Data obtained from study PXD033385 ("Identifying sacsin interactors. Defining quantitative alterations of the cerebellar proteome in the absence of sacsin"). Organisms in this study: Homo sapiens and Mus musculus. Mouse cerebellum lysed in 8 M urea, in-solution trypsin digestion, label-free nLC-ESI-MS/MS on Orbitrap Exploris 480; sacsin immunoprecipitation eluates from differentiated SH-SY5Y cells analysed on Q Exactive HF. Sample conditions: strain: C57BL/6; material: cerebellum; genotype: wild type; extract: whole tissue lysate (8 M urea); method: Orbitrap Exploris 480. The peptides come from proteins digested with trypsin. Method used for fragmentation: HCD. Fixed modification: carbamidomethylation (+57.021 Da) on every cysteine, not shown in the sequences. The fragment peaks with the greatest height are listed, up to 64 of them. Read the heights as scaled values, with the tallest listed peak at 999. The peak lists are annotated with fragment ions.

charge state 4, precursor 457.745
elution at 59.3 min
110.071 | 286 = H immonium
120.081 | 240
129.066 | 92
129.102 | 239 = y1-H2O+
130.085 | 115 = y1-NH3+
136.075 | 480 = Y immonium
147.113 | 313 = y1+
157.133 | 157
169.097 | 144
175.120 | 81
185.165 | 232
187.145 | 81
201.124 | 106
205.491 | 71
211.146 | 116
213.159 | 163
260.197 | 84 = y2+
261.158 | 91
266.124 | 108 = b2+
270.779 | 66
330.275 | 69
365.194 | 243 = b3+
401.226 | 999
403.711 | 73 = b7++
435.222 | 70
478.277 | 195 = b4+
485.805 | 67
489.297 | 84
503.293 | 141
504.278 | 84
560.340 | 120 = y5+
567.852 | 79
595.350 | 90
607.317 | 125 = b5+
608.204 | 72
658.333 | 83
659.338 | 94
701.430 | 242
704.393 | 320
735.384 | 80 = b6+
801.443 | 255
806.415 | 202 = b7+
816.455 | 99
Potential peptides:
1) HQVLEQALADYAQTIK (confidence 0.99)
PTMs: none
Monoisotopic mass: 1826.9527 Da
Explained intensity: 37%
Bond coverage: 9 of 15
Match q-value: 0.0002
Protein's organism: Mus musculus
Neutral mass: 1826.951 Da